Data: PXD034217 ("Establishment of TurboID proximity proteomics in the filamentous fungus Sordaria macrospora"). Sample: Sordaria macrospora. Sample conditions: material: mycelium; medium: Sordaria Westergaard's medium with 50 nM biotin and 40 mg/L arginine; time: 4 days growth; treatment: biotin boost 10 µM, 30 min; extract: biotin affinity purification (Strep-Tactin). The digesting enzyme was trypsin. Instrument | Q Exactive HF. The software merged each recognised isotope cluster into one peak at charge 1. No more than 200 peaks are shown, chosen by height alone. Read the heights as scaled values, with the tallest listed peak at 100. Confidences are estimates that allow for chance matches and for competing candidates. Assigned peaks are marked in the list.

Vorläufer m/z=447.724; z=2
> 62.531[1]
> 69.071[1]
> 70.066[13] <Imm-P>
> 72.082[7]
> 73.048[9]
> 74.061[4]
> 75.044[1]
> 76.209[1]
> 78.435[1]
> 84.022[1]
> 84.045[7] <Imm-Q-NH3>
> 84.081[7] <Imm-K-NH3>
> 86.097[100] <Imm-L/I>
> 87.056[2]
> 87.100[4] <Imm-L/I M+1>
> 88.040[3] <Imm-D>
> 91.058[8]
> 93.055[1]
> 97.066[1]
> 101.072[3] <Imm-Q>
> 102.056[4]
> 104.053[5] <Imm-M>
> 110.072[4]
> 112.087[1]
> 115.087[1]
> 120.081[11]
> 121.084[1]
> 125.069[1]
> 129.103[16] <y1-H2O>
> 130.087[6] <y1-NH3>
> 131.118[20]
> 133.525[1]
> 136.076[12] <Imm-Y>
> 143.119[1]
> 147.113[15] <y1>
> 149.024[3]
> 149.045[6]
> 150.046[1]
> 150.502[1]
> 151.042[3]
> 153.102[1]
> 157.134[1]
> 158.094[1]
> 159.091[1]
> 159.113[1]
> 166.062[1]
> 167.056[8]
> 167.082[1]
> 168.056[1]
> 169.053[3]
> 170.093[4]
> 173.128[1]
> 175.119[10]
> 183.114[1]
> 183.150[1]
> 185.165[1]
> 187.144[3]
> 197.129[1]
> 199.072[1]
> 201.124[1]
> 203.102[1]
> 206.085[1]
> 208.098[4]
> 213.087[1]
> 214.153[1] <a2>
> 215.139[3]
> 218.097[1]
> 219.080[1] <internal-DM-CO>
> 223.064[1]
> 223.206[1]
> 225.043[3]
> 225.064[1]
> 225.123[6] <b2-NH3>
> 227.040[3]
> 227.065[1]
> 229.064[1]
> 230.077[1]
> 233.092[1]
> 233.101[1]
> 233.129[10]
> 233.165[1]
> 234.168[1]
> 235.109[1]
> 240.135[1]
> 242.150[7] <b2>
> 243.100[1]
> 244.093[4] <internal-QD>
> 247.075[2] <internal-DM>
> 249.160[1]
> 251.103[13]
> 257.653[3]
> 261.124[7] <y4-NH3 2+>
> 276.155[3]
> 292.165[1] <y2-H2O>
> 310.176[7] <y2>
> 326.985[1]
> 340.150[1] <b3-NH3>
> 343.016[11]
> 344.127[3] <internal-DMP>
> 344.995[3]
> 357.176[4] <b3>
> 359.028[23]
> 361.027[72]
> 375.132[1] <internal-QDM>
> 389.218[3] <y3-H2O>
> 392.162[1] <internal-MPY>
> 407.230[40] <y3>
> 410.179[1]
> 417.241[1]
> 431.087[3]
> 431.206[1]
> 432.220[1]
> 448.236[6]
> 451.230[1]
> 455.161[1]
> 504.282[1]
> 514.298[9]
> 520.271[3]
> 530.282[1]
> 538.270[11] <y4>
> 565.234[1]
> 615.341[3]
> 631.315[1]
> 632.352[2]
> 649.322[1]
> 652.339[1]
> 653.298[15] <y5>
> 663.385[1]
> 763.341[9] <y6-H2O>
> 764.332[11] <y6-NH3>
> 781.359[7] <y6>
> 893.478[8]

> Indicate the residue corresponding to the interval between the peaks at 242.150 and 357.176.
The gap equals 115.026 and corresponds to aspartate (D), which has a residue mass of 115.027.

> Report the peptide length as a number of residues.
Number of residues: 7.

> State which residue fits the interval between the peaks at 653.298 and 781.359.
With a residue mass of 128.059, glutamine (Q) matches the gap of 128.061.

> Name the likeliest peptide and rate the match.
* LQDMPYK, probability 99%

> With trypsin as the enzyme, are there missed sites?
No site was missed.

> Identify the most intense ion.
The peak at m/z 86.097 comes from Imm-L/I, that is, the immonium ion of leucine or isoleucine.

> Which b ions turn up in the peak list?
b2 and b3.